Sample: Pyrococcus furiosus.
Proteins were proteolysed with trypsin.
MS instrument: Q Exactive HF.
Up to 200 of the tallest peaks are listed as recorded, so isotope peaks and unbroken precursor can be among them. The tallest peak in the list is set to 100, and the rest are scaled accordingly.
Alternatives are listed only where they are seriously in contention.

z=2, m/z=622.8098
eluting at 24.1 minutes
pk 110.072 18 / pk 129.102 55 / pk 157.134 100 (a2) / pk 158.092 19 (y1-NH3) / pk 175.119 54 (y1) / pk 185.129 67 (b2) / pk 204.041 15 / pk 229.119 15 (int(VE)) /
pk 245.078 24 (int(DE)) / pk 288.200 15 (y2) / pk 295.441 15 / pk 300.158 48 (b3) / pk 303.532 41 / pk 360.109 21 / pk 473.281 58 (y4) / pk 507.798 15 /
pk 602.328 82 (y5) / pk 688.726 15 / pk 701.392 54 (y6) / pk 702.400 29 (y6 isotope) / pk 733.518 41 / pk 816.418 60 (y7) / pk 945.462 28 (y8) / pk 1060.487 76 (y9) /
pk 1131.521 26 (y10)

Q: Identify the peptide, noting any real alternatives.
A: IADEDVEANLR
Certainty: 0.99

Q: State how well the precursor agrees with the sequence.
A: Using the theoretical m/z of 622.8095, one obtains an error of +0.5 ppm.

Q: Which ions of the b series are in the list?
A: b2 and b3.

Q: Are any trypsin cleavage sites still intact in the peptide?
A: None present.

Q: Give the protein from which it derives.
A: Putative methylthioribose-1-phosphate isomerase (PF1349, Q8U178), residues 139 to 149.